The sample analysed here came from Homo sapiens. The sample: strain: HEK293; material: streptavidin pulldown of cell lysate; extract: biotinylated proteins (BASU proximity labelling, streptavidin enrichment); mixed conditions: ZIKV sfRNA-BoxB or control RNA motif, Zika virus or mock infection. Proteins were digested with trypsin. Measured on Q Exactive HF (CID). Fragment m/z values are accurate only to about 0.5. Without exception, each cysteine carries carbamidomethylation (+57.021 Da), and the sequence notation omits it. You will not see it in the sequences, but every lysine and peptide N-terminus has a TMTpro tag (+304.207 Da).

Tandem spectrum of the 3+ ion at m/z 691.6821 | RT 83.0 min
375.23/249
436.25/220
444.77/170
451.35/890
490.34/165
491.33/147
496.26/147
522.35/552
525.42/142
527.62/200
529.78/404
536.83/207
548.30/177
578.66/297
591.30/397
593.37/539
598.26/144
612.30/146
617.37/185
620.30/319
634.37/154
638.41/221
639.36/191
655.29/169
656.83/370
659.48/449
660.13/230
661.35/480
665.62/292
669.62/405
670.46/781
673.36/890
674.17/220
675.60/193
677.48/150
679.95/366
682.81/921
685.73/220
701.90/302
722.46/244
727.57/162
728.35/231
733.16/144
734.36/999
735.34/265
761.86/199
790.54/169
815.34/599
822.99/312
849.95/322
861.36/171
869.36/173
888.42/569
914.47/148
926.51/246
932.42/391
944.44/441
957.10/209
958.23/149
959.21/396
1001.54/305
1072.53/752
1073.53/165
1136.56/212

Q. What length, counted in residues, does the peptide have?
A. Residues: 16.

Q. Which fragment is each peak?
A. 375.23 (y3 +SLR), 490.34 (y4 +D), 591.30 (y5 +T), 728.35 (y6 +H), 815.34 (y7 +S), 944.44 (y8 +E), 1072.53 (y10 +GA), 536.83 (y10^2), 593.37 (y11^2 +L), 670.46 (y13^2 +PG), 727.57 (y14^2 +N), 620.30 (b2 +WE), 734.36 (b3 +N), 888.42 (b5 +PG), 1001.54 (b6 +L), 673.36 (b10^2), 849.95 (b13^2 +HTD), 685.73 (precursor-H2O^3), 735.34 (b3 isotope), 1073.53 (y10 isotope)

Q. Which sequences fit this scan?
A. WENPGLGAESHTDSLR, 99%

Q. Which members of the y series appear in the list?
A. y3, y4, y5, y6, y7, y8, y10, y11, y13 and y14.